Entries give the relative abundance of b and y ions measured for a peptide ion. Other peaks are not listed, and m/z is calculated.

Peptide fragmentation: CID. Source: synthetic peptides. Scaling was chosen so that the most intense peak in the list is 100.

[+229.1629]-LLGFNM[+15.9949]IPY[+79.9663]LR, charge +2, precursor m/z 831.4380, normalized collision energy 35
1487.757[7%](b10) 1374.673[2%](b9) 1319.622[16%](y10) 1206.538[21%](y9) 1149.516[6%](y8) 1034.591[60%](b7)
1002.448[10%](y7) 921.507[23%](b6) 888.405[8%](y6) 774.471[27%](b5) 741.370[25%](y5) 660.428[15%](b4)
628.285[100%](y4) 531.233[3%](y3) 513.360[14%](b3) 456.338[29%](b2) 343.254[30%](b1) 288.203[2%](y2)

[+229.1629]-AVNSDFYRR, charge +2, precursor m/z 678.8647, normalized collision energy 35
1182.610[55%](b8) 1056.522[1%](y8) 1026.509[4%](b7) 957.454[2%](y7) 863.446[3%](b6) 843.411[1%](y6)
756.379[1%](y5) 716.378[59%](b5) 641.352[41%](y4) 601.351[100%](b4) 591.809[16%](b8++) 528.765[2%](y8++)
514.319[5%](b3) 494.283[1%](y3) 479.230[2%](y7++) 400.276[5%](b2) 331.220[1%](y2) 321.180[1%](y4++)
301.207[5%](b1)

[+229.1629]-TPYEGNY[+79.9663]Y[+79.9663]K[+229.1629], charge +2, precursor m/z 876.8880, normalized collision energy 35
1422.558[83%](y8) 1377.500[4%](b8) 1325.505[23%](y7) 1162.442[6%](y6) 1134.471[3%](b7) 1033.399[100%](y5)
976.378[8%](y4) 891.441[4%](b6) 862.335[7%](y3) 777.398[7%](b5) 720.377[84%](b4) 711.783[26%](y8++)
663.256[4%](y7++) 619.305[5%](y2) 591.334[26%](b3) 428.271[2%](b2) 376.276[10%](y1) 331.218[49%](b1)